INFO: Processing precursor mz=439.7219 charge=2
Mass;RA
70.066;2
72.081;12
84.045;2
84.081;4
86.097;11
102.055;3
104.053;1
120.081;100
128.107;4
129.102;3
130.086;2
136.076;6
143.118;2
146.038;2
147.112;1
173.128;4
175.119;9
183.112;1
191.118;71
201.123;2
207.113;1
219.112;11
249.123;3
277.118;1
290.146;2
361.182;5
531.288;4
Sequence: AFEGLADR, 99%
Chemical formula: C38H59N11O13; Calculated monoisotopic mass: 877.4294 Da; Precursor error: -0.2 ppm; Cleavages seen: 5 of 7; Species: Priestia megaterium
Fragment matches:
y1	175.119
y2	290.146
y3	361.182
y5	531.288
b2	219.112
a2	191.118
FE-CO internal	249.123
FE internal	277.118
E-H2O immonium	84.045
L/I immonium	86.097
E immonium	102.055
F immonium	120.081

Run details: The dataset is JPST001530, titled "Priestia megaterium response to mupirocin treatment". Source organism: Priestia megaterium NBRC 15308 = ATCC 14581. Conditions of this sample: strain: NBRC 15308 (ATCC 14581). The peptides result from digestion with trypsin. Instrument = Q Exactive.